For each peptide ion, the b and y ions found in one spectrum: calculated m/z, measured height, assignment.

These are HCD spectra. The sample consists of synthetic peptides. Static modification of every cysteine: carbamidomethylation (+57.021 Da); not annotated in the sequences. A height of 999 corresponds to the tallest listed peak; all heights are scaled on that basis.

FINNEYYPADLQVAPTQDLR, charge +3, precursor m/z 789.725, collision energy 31
175.119 235 y1
202.119 30 y3++
261.160 126 b2
266.148 28 y4++
288.203 460 y2
316.672 8 y5++
365.198 307 y6++
375.203 42 b3
400.717 19 y7++
403.230 12 y3
531.289 66 y4
570.822 7 y10++
618.288 120 b5
632.336 107 y5
712.381 110 y13++
729.389 999 y6
781.352 147 b6
793.912 11 y14++
800.426 661 y7
899.495 492 y8
944.415 166 b7
1027.553 100 y9
1041.468 23 b8
1112.505 44 b9
1140.637 17 y10
1227.532 79 b10
1255.664 5 y11
1326.701 14 y12
1340.616 12 b11
1423.754 3 y13

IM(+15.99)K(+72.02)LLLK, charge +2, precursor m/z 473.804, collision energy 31
147.113 881 y1
260.197 420 y2
261.127 246 b2
343.744 5 y5++
373.281 180 y3
417.262 134 y6++
461.243 347 b3
486.365 112 y4
574.327 474 b4
686.481 999 y5
687.411 362 b5
800.495 20 b6
833.516 753 y6

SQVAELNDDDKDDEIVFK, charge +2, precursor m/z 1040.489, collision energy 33
147.113 187 y1
216.098 999 b2
294.181 469 y2
315.166 329 b3
386.203 149 b4
393.250 186 y3
506.334 126 y4
787.826 61 b14++
993.525 67 y8
1223.579 61 y10
1338.606 69 y11
1452.649 191 y12
1565.733 142 y13
1574.645 68 b14
1687.729 61 b15
1694.776 72 y14
1765.813 68 y15